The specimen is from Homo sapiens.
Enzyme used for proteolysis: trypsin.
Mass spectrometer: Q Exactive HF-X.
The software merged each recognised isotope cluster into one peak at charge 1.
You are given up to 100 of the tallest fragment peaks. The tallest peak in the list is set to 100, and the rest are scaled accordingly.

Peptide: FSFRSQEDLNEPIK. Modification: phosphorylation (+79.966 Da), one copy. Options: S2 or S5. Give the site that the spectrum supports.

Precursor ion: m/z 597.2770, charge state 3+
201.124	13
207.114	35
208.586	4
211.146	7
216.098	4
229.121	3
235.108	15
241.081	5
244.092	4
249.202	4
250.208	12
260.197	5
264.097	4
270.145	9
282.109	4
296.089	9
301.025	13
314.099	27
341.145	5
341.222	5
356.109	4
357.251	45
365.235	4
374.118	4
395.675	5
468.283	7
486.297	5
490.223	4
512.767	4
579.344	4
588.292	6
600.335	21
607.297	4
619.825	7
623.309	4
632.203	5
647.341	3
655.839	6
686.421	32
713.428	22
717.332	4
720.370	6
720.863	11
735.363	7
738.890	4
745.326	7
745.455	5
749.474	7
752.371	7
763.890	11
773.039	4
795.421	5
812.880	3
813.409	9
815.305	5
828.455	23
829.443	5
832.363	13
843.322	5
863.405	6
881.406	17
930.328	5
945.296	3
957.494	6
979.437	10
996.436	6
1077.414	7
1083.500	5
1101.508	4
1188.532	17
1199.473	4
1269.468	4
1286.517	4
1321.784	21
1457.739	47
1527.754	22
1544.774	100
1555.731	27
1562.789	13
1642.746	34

Evidence: b2 at 235.108 and y12 at 1555.731. Fits S5. Does not fit S2. The site of modification is S5; the peptide is FSFRS[+79.9663]QEDLNEPIK.

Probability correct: 95%
Fragment matches: 1544.774 y13-H3PO4 | 1457.739 y12-H3PO4 | 357.251 y3 | 207.114 a2 | 1642.746 y13 | 1555.731 y12 | 828.455 y7 | 713.428 y6 | 600.335 y5 | 235.108 b2 | 201.124 int. DL-CO | 979.437 b8-H3PO4 | 735.363 b6-H3PO4 | 468.283 y4-H2O | 211.146 int. PI | 1077.414 b8 | 957.494 y8 | 655.839 y11-H3PO4 2+ | 260.197 y2 | 341.145 int. NEP | 486.297 y4 | 490.223 b8-H3PO4 2+ | 607.297 b5-H3PO4 | 1286.517 b10-H2O | 244.092 int. NE | 216.098 int. NE-CO | 812.880 y13-H2O 2+ | 229.121 int. DL